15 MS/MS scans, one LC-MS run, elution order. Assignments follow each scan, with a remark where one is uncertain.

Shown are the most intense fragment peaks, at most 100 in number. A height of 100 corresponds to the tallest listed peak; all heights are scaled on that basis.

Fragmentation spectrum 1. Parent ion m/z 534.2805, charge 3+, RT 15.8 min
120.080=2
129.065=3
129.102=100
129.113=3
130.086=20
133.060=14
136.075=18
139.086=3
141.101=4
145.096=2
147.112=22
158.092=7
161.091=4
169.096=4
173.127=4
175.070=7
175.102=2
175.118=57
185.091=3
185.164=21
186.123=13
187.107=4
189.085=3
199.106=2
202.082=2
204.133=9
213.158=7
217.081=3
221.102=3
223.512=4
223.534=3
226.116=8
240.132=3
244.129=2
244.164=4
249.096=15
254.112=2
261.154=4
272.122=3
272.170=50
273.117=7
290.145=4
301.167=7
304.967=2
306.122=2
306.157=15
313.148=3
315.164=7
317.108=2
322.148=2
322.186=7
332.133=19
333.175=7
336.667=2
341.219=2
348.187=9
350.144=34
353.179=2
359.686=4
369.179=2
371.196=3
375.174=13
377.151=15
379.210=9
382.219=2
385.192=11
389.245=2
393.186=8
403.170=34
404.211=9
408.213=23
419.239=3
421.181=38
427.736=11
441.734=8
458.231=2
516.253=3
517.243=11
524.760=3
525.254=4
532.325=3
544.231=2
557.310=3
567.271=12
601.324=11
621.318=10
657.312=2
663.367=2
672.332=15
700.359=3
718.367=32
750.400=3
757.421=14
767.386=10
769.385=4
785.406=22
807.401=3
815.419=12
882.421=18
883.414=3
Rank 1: KEREELPPSSVSNK via the M+1 peak - very high
Peak assignments: y1-H2O (129.102) | y7 (718.367) | y8²⁺ (408.213) | b6 (785.406) | y1 (147.112) | y1-NH3 (130.086) | b5 (672.332) | y8 (815.419) | b6-H2O (767.386) | y6 (621.318) | y3 (348.187) | b7²⁺ (441.734) | y7²⁺ (359.686) | y2 (261.154) | b9-NH3²⁺ (525.254) | immonium R (129.113) | b2-H2O (240.132) | y7-H2O (700.359) | b5²⁺ (336.667) | y2-NH3 (244.129)

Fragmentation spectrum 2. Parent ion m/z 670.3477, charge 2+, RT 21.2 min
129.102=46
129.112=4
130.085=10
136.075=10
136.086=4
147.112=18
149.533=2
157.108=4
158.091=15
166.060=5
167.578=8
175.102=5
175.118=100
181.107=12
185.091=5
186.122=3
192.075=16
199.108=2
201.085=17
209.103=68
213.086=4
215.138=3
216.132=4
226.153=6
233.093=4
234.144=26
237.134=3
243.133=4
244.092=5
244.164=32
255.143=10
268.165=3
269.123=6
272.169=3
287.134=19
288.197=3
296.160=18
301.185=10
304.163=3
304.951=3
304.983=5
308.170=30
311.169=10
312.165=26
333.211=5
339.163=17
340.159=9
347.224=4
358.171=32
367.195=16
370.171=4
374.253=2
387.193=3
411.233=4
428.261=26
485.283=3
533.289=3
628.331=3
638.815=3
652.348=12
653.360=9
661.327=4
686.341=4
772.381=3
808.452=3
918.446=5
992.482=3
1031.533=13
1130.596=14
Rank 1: AHVLEQQGELSK via the M+1 peak - high
Peak assignments: b2 (209.103) | y1-H2O (129.102) | b3 (308.170) | y2 (234.144) | y1 (147.112) | y10 (1130.596) | y9 (1031.533) | a2 (181.107) | y1-NH3 (130.085) | y8 (918.446) | y3 (347.224) | b6-NH3 (661.327) | y2-H2O (216.132) | b9 (992.482) | y7-NH3 (772.381) | y5 (533.289)

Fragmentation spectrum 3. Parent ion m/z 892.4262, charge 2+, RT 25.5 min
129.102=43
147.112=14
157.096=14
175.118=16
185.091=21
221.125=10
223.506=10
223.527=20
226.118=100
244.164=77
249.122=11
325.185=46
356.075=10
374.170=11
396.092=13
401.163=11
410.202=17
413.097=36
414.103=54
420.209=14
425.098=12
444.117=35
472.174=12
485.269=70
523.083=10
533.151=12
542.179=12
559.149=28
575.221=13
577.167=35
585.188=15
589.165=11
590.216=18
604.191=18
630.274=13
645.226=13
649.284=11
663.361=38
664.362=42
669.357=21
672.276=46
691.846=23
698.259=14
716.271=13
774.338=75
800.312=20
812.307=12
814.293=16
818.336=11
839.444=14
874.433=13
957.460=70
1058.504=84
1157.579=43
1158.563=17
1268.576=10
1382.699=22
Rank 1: DTPSPQVTGGSSPSPGPSK via the M+1 peak - high
Peak assignments: y12 (1058.504) | y5 (485.269) | y11 (957.460) | int PQV (325.185) | y1-H2O (129.102) | y13 (1157.579) | y15²⁺ (691.846) | y15 (1382.699) | y7 (669.357) | int PSPQ (410.202) | y1 (147.112) | b4 (401.163)

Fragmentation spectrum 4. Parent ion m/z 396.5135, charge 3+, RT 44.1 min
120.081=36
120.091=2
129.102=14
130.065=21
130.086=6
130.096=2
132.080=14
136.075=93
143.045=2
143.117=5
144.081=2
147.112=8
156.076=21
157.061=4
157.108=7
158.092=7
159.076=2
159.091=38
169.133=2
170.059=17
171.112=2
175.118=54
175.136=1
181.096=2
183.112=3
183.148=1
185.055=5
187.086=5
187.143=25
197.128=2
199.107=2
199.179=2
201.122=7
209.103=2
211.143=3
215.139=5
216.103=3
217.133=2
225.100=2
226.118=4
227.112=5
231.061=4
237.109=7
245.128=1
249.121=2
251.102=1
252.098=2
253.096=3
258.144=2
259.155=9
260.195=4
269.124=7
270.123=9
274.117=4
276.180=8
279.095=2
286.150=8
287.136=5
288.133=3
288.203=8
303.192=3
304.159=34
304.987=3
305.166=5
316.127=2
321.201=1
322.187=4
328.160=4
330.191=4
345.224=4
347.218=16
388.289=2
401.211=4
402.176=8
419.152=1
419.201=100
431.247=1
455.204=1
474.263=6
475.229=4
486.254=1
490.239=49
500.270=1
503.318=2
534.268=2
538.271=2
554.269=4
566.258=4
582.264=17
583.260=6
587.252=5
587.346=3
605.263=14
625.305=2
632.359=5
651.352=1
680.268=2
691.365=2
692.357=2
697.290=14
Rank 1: RFDYDWER via the M+1 peak - very high
Peak assignments: b3 (419.201) | immonium Y (136.075) | y1 (175.118) | y3 (490.239) | immonium W (159.091) | immonium F (120.081) | y2 (304.159) | b4 (582.264) | y4 (605.263) | b5 (697.290) | a2 (276.180) | y2-H2O (286.150) | b3-NH3 (402.176) | y3-NH3²⁺ (237.109) | y1-NH3 (158.092) | y1-H2O (157.108) | y4-H2O (587.252) | y2-NH3 (287.136) | a4 (554.269) | int WE-CO (288.133) | int WE (316.127) | b5-NH3 (680.268) | int DY (279.095) | int DY-CO (251.102)

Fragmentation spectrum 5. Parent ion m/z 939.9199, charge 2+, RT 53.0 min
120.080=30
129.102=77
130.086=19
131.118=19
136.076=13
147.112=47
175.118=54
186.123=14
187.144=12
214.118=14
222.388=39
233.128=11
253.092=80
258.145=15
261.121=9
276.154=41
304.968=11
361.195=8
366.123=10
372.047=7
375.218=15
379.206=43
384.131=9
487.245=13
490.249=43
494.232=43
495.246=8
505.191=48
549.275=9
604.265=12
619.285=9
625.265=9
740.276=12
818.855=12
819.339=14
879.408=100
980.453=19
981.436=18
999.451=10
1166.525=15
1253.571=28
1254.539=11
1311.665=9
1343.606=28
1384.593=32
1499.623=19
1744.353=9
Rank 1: LQHDMSWTPYEDVEK via the M+1 peak - very high
Peak assignments: y7 (879.408) | int HD (253.092) | y1-H2O (129.102) | int PYED (505.191) | y1 (147.112) | b3 (379.206) | y4 (490.249) | b4 (494.232) | y2 (276.154) | y11 (1384.593) | y10 (1253.571) | y1-NH3 (130.086) | y12 (1499.623) | y8 (980.453) | b8-H2O (981.436) | y2-H2O (258.145) | y3 (375.218) | y9 (1166.525) | immonium Y (136.076) | y13²⁺ (818.855) | int PY-CO (233.128) | b8 (999.451) | b5 (625.265) | y5 (619.285) | int PY (261.121) | int HDM (384.131) | b3-H2O (361.195)

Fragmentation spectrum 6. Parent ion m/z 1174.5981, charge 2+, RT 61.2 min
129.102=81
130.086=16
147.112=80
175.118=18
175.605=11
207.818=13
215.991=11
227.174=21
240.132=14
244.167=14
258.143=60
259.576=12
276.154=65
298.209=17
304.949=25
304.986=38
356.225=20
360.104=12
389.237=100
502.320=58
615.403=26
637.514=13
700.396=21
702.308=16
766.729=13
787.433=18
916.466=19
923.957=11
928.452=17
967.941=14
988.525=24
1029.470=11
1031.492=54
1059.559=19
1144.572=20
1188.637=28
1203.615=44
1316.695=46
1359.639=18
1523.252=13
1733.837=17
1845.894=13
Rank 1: KLNSGSLSEDLGSAGGSGDIILEK via the M+1 peak - very high
Peak assignments: y3 (389.237) | y1-H2O (129.102) | y1 (147.112) | y2 (276.154) | y2-H2O (258.143) | y4 (502.320) | b10 (1031.492) | y14 (1316.695) | y13 (1203.615) | y5 (615.403) | y10 (988.525) | int II (227.174) | b7 (700.396) | b3 (356.225) | b11 (1144.572) | y11 (1059.559) | b9 (916.466) | b8 (787.433) | y1-NH3 (130.086)

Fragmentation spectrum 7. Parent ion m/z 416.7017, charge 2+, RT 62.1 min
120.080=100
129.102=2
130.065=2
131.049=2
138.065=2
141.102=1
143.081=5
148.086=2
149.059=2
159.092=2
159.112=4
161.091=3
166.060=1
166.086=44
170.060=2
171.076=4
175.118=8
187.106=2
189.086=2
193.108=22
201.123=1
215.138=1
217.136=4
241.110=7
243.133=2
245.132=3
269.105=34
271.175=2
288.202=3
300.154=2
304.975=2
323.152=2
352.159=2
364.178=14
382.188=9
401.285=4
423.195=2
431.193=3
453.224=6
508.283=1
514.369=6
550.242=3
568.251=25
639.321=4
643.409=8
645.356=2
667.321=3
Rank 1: HMLADVF - high
Peak assignments: immonium F (120.080) | y1 (166.086) | b2 (269.105) | b5 (568.251) | b3-H2O (364.178) | b3 (382.188) | a2 (241.110) | b4 (453.224) | int ML-CO (217.136) | a6 (639.321) | int ML (245.132) | b6 (667.321) | int MLAD (431.193) | b5-H2O (550.242) | int LAD (300.154)

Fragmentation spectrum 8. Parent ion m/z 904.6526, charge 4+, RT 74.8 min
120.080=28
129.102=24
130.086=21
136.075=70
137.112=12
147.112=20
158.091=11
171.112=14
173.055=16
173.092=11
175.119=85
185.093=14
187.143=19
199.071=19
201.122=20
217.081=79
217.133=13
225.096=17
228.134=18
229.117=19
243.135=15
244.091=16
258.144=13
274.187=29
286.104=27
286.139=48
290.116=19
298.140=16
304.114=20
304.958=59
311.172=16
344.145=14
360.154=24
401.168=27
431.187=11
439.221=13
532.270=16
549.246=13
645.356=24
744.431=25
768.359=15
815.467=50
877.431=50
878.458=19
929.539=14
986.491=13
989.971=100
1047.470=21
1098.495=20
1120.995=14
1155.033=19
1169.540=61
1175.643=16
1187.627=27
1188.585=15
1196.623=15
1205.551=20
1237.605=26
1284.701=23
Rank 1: DGLDTSSSSELN[+0.9840]APFDPHSMDSHSGDIAVIEEVR - low / DGLDTSSSSELNAPFDPHSMDSHSGDIAVIEEVR via the M+1 peak - low
A deamidated peptide is hard to tell from a heavier isotope of the unmodified one.
Peak assignments, taking the likeliest candidate: y18²⁺ (989.971) | y1 (175.119) | y21²⁺ (1169.540) | y7 (815.467) | b3 (286.139) | y2 (274.187) | immonium F (120.080) | b4 (401.168) | int DTS-H2O (286.104) | y11 (1187.627) | y6 (744.431) | y5 (645.356) | int PFD (360.154) | y19²⁺ (1047.470) | int DTS (304.114) | y4 (532.270) | b2 (173.055) | y20²⁺ (1120.995) | a3 (258.144) | y1-NH3 (158.091)

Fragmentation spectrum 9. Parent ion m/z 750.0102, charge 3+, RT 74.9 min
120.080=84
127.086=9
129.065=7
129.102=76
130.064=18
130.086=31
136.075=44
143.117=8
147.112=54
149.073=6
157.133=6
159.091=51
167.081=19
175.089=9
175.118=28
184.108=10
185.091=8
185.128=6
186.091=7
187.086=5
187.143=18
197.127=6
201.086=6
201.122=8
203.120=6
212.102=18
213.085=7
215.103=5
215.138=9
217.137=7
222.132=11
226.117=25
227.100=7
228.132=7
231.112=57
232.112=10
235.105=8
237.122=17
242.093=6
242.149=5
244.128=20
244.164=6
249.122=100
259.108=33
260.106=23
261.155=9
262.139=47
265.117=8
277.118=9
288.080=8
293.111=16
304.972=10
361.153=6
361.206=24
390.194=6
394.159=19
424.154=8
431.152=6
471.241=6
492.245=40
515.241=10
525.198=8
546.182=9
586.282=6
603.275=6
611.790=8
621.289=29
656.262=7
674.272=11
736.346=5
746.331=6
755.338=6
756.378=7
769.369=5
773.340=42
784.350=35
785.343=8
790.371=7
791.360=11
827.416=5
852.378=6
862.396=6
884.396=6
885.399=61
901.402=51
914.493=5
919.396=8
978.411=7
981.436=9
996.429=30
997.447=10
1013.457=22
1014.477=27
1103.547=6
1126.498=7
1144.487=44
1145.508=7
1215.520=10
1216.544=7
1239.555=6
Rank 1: EFGDDKVQLAMQTYEMVDK via the M+1 peak - very high
Peak assignments: a2 (249.122) | immonium F (120.080) | y1-H2O (129.102) | y7 (885.399) | y1 (147.112) | b8-H2O (901.402) | y2 (262.139) | immonium Y (136.075) | y9 (1144.487) | b7-H2O (773.340) | y4 (492.245) | y6 (784.350) | b2-H2O (259.108) | y1-NH3 (130.086) | y8-NH3 (996.429) | y5 (621.289) | b9-H2O (1014.477) | y3 (361.206) | int MQ (260.106) | y8 (1013.457) | y2-H2O (244.128) | int TYE (394.159) | int TY-CO (237.122) | int YE (293.111) | b6-H2O (674.272) | b7 (791.360) | y10 (1215.520) | int MQ-CO (232.112) | b2 (277.118) | b5-H2O (546.182) | int TY (265.117) | int GDD (288.080) | int YEM (424.154) | int TYEM (525.198) | b11-H2O (1216.544) | int VQ (228.132) | y9-H2O (1126.498) | b10 (1103.547) | int LA (185.128) | int LA-CO (157.133) | b4-H2O (431.152) | int MQT (361.153) | y5-H2O (603.275) | int VD (215.103) | y13-H2O²⁺ (769.369) | int QL (242.149)

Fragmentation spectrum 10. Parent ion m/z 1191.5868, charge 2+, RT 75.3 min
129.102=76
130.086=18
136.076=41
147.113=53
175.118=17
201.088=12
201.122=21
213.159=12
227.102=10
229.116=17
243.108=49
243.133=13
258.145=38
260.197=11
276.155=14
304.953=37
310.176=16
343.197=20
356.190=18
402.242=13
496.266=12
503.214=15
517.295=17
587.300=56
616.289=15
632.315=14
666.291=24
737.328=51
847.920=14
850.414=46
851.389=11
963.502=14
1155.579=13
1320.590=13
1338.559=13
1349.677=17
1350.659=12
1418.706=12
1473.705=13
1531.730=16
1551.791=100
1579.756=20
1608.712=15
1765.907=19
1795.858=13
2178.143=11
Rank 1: KVDLC[+57.0215]SVTEGTEVILATSSDEK via the M+1 peak - high
Peak assignments: y1-H2O (129.102) | y11-H2O²⁺ (587.300) | y1 (147.113) | y7 (737.328) | y8 (850.414) | y2-H2O (258.145) | y6 (666.291) | y15 (1579.756) | b3 (343.197) | y1-NH3 (130.086) | y13 (1349.677) | y2 (276.155) | y9 (963.502)

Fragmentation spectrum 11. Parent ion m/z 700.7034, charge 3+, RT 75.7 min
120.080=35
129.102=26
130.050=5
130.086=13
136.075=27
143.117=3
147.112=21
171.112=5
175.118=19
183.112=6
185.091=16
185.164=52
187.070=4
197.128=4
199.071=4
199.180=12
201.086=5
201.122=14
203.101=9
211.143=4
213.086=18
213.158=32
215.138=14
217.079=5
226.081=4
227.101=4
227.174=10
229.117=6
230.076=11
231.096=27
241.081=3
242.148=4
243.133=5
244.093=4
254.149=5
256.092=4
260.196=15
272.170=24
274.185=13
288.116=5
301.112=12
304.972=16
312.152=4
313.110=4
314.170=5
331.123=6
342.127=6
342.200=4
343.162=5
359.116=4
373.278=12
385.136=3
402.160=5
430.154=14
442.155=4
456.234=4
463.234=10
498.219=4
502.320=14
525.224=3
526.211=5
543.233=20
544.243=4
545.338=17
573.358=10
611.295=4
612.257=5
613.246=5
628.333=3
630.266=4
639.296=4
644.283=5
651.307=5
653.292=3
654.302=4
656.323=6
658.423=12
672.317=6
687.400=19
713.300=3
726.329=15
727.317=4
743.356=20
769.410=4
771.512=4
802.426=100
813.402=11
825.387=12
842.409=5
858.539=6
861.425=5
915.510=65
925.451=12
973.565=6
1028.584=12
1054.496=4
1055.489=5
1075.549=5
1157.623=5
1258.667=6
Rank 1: IVENSEAVTEILN[+0.9840]NAELLK - very high
Peak assignments: y7 (802.426) | y8 (915.510) | a2 (185.164) | b2 (213.158) | int TE (231.096) | y1-H2O (129.102) | y1 (147.112) | b7 (743.356) | y6 (687.400) | int TE-H2O (213.086) | b7-NH3 (726.329) | y2 (260.196) | int N[+0.9840]NAE (430.154) | int VT (201.122) | int EI-CO (215.138) | y4 (502.320) | y1-NH3 (130.086) | b9-H2O (925.451) | y3 (373.278) | y9 (1028.584) | b8-NH3 (825.387) | int IL-CO (199.180) | int N[+0.9840]NA (301.112) | int N[+0.9840]N (230.076) | int IL (227.174) | y5 (573.358) | int TE-CO (203.101) | int VT-H2O (183.112) | int VE (229.117) | b6 (672.317) | int ENS (331.123) | int VEN (343.162) | int NSEA (402.160) | int SE (217.079) | int EA (201.086) | int EI (243.133) | b10-NH3 (1055.489) | int SEA (288.116) | int AV (171.112) | int AEL (314.170) | int ENS-H2O (313.110) | int SE-H2O (199.071) | b3 (342.200) | int EN (244.093) | b10-H2O (1054.496) | int EN-H2O (226.081) | b6-H2O (654.302) | int AV-CO (143.117)

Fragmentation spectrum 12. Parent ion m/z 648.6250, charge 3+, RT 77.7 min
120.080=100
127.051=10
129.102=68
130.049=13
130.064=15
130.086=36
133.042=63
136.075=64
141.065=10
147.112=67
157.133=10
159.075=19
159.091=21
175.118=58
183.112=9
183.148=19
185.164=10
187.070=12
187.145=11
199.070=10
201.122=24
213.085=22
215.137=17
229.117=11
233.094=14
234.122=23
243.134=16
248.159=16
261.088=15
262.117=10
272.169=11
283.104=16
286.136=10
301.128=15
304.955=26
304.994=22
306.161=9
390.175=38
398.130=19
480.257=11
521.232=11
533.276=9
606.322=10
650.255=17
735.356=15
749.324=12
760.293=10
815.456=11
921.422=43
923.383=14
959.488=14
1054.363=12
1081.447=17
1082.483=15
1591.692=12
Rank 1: NFQMEVLC[+57.0215]GEENMLTK via the M+1 peak - very high
Peak assignments: immonium F (120.080) | y1-H2O (129.102) | y1 (147.112) | immonium C(cam) (133.042) | y8 (921.422) | b3 (390.175) | y1-NH3 (130.086) | a2 (234.122) | y9 (1081.447) | b5 (650.255) | y2 (248.159) | b6 (749.324) | b2 (262.117) | y5 (606.322)

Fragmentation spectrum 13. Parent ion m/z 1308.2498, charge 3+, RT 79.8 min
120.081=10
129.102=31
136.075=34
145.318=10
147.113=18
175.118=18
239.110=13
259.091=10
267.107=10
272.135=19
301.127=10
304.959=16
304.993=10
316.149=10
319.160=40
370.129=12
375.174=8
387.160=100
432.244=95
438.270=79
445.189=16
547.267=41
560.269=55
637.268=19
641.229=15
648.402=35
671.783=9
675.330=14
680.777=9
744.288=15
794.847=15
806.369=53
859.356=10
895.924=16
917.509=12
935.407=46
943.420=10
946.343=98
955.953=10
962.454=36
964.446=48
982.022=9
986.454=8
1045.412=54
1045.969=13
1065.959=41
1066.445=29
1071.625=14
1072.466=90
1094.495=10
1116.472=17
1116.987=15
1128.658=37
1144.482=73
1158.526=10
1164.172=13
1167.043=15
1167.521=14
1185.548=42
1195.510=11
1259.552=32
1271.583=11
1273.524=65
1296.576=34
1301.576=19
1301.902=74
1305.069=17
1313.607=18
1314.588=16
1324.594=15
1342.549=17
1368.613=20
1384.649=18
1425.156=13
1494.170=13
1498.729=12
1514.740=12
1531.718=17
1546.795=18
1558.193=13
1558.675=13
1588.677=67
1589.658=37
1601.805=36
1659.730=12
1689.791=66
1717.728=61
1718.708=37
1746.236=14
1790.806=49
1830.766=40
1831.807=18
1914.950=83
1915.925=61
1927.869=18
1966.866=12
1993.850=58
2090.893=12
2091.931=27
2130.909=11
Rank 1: RDDNNESDVVESLDEIYHTGTFAQIHEMQDLGDK via the M+2 peak - very high
Peak assignments: b3 (387.160) | b8 (946.343) | y4 (432.244) | y9 (1072.466) | precursor-NH3³⁺ (1301.902) | b10 (1144.482) | b14 (1588.677) | y15 (1689.791) | b11 (1273.524) | b15 (1717.728) | b17 (1993.850) | b9 (1045.412) | y7 (806.369) | y16 (1790.806) | y17²⁺ (964.446) | y8 (935.407) | y10 (1185.548) | y5 (547.267) | b18²⁺ (1065.959) | y3 (319.160) | b16 (1830.766) | y11-NH3 (1296.576) | immonium Y (136.075) | y1-H2O (129.102) | b24²⁺ (1368.613) | precursor-H2O³⁺ (1301.576) | b2 (272.135) | b11²⁺ (637.268) | y11 (1313.607) | y17 (1927.869) | y1 (147.113) | y12 (1384.649) | b12-H2O (1342.549) | y13 (1531.718) | b19²⁺ (1116.472) | y16²⁺ (895.924) | int ESLD (445.189) | b14²⁺ (794.847) | b6 (744.288) | y20²⁺ (1167.043) | y23²⁺ (1324.594) | y6 (675.330) | b25²⁺ (1425.156) | y18²⁺ (1045.969) | b27²⁺ (1558.193) | b3-NH3 (370.129) | b21²⁺ (1195.510) | b18 (2130.909) | b15²⁺ (859.356) | int YH (301.127) | y20-NH3²⁺ (1158.526) | immonium F (120.081) | int HE (267.107) | int VES (316.149) | b12²⁺ (680.777) | b12-H2O²⁺ (671.783)

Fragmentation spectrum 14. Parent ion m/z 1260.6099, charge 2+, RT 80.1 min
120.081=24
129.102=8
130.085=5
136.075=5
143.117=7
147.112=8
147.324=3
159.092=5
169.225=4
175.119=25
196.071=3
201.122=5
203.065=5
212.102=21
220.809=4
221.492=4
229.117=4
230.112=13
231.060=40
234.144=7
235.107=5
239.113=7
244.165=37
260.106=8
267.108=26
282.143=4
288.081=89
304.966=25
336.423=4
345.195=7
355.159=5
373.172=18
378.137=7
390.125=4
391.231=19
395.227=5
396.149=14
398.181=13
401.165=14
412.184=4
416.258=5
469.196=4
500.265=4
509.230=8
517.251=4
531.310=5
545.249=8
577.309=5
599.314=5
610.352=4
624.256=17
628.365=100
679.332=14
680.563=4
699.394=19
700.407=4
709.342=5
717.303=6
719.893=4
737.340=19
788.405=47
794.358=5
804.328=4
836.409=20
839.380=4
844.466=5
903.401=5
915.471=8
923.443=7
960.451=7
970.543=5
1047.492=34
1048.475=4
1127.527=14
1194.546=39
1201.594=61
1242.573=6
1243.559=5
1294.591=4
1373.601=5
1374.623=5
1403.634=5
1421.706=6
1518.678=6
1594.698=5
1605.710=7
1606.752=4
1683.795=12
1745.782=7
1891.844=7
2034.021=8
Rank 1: HEEIDLVSLEEFYSEAPPSISK via the M+1 peak - very high
Peak assignments: y6 (628.365) | b2 (267.108) | immonium F (120.081) | b7 (836.409) | y7 (699.394) | b6 (737.340) | b5 (624.256) | b3 (396.149) | y15 (1683.795) | b4 (509.230) | y1-H2O (129.102) | y1 (147.112) | y9 (915.471) | y2 (234.144) | b3-H2O (378.137) | a2 (239.113) | b8 (923.443) | b16 (1891.844) | immonium Y (136.075) | y5 (531.310) | int PPSI (395.227) | y1-NH3 (130.085) | a6 (709.342) | y6-H2O (610.352) | int PPS (282.143) | b11 (1294.591)

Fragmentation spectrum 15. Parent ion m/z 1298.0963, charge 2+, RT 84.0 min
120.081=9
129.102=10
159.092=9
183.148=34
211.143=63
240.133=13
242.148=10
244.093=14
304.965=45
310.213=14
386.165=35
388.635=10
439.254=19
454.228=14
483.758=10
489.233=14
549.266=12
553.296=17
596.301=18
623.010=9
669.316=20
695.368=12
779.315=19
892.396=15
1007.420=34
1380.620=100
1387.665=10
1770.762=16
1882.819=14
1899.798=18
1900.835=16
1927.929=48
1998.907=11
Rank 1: AAGADPLVENFEPLYDLDDSWEK via the M+1 peak - high
Peak assignments: y11 (1380.620) | int PL (211.143) | b5 (386.165) | int PL-CO (183.148) | y8 (1007.420) | y6 (779.315) | int PLVE (439.254) | b7 (596.301) | y15 (1899.798) | int PLVEN (553.296) | y14 (1770.762) | y7 (892.396) | y15-NH3 (1882.819) | int PLV (310.213) | int EN (244.093) | int PLYD (489.233) | b8 (695.368) | y4 (549.266) | y16 (1998.907) | y1-H2O (129.102) | immonium F (120.081) | immonium W (159.092)

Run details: The sample was taken from Mus musculus. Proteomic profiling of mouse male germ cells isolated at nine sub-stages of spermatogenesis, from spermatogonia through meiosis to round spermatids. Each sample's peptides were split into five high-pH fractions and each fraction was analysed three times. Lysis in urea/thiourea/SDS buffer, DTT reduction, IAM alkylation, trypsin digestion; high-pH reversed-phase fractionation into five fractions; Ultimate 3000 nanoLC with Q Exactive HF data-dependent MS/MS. Conditions of this sample: material: male germ cells; fraction: fraction 1. Digestion enzyme: trypsin. MS2 spectra: HCD, acquired on Q Exactive HF.